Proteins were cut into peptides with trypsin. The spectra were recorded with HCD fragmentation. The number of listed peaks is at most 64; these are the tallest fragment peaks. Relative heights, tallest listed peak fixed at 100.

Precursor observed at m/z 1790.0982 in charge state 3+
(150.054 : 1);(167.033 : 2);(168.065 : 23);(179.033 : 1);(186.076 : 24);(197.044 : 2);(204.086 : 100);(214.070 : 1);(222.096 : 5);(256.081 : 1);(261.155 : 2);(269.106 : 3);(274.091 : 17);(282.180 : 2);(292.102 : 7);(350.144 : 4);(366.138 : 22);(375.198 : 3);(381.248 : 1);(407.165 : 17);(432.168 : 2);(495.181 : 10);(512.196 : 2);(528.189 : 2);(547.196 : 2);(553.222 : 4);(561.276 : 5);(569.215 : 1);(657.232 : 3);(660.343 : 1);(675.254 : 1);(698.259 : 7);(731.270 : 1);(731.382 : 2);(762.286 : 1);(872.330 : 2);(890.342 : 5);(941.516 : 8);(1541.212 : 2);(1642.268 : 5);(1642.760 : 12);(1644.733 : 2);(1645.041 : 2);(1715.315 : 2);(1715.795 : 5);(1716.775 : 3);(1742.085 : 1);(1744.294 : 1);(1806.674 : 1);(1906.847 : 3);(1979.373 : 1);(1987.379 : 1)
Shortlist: no confident match
Neutral mass: 5367.273 Da